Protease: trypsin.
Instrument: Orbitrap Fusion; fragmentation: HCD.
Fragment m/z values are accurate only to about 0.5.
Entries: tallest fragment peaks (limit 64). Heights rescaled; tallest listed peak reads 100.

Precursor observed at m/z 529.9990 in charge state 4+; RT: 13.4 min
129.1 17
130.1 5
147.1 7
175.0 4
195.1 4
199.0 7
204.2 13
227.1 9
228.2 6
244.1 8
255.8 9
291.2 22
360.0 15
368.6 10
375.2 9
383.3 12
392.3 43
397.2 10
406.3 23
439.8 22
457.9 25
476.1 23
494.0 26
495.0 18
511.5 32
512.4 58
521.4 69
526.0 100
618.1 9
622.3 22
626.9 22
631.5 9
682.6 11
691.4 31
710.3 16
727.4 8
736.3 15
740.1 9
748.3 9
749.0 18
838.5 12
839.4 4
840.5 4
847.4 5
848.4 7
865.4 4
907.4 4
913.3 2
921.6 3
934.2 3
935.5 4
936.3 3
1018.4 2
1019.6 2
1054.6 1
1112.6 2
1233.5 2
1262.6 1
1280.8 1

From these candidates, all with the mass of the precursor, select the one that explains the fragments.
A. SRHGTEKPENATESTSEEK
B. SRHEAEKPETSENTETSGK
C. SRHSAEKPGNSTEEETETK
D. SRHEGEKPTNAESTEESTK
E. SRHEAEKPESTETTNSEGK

Chosen: B (SRHEAEKPETSENTETSGK).

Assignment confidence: 99%
What each peak is:
147.1,y1
204.2,y2
291.2,y3
392.3,y4
521.4,y5
622.3,y6
736.3,y7
368.6,y7++
865.4,y8
244.1,b2
255.8,b4++
710.3,b6
838.5,b7
935.5,b8
626.9,b11++
691.4,b12++
748.3,b13++
129.1,y1-H2O
375.2,y4-NH3
847.4,y8-H2O
848.4,y8-NH3
631.5,y12-H2O++
227.1,b2-NH3
618.1,b11-H2O++
682.6,b12-H2O++
907.4,a8
526.0,p-H2O++++
839.4,b7 13C